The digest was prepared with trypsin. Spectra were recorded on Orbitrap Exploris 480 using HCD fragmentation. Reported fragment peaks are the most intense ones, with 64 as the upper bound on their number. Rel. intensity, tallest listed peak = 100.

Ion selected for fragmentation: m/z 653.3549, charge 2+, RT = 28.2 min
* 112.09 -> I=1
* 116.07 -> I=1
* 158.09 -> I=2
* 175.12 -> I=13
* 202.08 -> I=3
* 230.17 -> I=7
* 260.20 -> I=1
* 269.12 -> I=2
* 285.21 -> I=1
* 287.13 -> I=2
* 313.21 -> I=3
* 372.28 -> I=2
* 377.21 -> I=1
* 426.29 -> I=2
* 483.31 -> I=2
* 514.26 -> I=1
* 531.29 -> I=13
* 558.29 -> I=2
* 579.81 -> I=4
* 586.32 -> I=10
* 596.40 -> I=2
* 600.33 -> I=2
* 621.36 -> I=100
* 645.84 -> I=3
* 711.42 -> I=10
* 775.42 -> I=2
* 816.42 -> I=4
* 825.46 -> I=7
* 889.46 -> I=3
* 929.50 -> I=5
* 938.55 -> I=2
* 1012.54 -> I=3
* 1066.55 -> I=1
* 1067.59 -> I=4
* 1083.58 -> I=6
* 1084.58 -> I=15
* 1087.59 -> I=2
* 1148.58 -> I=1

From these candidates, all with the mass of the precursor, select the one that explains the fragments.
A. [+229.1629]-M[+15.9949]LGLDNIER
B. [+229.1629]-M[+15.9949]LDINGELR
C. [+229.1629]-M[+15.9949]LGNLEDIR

The answer is A. Compare the matched b and y ions: 7 for A, 5 for B and 4 for C.

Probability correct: 0.99
Assigned peaks: 621.36 [p-CH4SO++], 175.12 [y1], 531.29 [y4], 711.42 [b5-CH4SO], 825.46 [b6-CH4SO], 230.17 [whole tag], 929.50 [y8], 1067.59 [b8-CH4SO], 816.42 [y7], 889.46 [b6], 938.55 [b7-CH4SO], 775.42 [b5], 596.40 [b4-CH4SO], 287.13 [y2-NH3], 483.31 [b3-CH4SO], 158.09 [y1-NH3], 426.29 [b2-CH4SO], 514.26 [y4-NH3], 377.21 [b1], 112.09 [imm R-NH3]